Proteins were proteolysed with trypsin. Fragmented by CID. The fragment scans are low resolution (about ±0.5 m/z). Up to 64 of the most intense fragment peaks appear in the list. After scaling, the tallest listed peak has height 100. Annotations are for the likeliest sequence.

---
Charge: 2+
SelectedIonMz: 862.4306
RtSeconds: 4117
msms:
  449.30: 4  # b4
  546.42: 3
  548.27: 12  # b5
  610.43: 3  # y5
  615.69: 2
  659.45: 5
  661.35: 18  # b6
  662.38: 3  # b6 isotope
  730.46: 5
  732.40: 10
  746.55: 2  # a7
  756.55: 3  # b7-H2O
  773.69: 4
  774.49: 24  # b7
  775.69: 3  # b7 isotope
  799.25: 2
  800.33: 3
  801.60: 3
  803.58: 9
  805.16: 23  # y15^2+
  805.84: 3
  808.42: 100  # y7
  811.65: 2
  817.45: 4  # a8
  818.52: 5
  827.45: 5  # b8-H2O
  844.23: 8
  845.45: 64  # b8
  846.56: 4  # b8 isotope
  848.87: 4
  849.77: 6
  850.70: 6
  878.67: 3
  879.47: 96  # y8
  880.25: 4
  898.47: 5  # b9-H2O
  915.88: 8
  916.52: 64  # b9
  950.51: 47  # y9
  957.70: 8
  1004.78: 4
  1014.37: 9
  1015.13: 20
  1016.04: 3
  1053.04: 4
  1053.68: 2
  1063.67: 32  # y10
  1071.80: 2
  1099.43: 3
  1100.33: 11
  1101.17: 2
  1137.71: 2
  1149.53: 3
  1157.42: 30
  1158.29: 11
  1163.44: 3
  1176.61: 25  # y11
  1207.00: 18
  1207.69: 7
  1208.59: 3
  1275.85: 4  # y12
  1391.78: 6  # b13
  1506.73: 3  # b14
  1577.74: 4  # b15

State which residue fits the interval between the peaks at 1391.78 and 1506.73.
Gap 114.95: aspartate (D), residue mass 115.03.

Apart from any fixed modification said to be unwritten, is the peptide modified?
None to report.

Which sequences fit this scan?
1. DADFVIIAAPTNYDAK 99%